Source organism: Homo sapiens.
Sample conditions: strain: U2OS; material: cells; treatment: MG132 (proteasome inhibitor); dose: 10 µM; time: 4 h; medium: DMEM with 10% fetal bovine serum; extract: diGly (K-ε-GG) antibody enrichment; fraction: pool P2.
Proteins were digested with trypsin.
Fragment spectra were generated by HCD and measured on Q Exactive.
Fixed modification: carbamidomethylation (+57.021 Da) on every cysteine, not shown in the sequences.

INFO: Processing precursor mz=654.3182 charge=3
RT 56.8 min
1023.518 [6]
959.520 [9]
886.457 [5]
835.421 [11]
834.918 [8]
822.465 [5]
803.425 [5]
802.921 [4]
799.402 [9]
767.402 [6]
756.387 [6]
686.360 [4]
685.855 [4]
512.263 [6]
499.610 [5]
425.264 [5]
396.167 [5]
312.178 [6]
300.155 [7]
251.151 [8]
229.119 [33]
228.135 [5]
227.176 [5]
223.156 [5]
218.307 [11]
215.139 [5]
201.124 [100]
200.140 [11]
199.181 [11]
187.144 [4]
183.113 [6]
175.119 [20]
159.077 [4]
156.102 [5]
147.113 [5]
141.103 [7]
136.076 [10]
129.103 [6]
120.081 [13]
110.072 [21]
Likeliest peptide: DIASGM(+15.99)AYLHSM(+15.99)NIIHR (confidence 99%)
Modifications: oxidation on M6 and oxidation on M12 | Monoisotopic mass: 1959.9295 Da | Mass error: +1.7 ppm | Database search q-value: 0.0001 | Organism: Homo sapiens | Order not fixed by the main ion series: D1-I2, S4-M6, A7-L9, S11-I14
Assigned peaks: 175.119 is y(1), 312.178 is y(2), 425.264 is y(3), 886.457 is y(7), 1023.518 is y(8), 512.263 is y(8)^2+, 685.855 is y(11)^2+, 229.119 is b(2), 300.155 is b(3), 822.465 is y(7)-CH4SO, 959.520 is y(8)-CH4SO, 201.124 is a(2), 159.077 is int. AS, 199.181 is int. II-CO, 200.140 is int. NI-CO, 223.156 is int. LH-CO, 227.176 is int. II, 228.135 is int. NI, 251.151 is int. LH, 110.072 is H immonium, 136.076 is Y immonium, 686.360 is y(11)^2+ isotope